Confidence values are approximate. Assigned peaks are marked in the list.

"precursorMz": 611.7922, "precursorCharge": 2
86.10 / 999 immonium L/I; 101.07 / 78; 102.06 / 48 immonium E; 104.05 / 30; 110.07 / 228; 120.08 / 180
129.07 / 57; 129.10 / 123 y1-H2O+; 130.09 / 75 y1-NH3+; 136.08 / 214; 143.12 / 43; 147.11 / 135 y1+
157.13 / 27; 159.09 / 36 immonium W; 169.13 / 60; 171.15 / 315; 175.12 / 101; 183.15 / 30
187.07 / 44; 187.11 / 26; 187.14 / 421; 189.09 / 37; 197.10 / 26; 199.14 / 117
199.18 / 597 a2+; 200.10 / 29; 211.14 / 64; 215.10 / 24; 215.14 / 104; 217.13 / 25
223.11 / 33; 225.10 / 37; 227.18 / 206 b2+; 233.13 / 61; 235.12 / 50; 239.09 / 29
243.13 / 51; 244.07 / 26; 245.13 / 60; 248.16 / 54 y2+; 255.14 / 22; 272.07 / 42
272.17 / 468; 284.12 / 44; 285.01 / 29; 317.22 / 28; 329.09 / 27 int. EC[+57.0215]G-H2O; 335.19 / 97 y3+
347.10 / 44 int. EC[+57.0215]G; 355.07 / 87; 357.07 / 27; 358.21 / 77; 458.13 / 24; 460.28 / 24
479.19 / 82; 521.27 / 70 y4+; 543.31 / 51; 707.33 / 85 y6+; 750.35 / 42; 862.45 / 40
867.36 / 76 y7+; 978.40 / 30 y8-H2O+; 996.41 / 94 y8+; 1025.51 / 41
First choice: LLEC[+57.0215]GEWSTK, secure, 99%
PTMs: carbamidomethylation on C4
Elemental formula: C53H83N13O18S
Precursor mass error: -0.1 ppm
Backbone bonds with an ion: 7 of 9
Protein match: Bifunctional purine biosynthesis protein PurH (purH, B6ENA8)
Order not fixed by the main ion series: G5-E6

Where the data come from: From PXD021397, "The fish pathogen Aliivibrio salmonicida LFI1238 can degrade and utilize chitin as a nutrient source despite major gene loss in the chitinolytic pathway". Sample species: Aliivibrio salmonicida LFI1238. Conditions of this sample: strain: LFI1238; medium: minimal medium with 1% beta-chitin as sole carbon source; time: mid-exponential phase. The proteins had been digested by trypsin. Instrument: Q Exactive (fragmentation by HCD).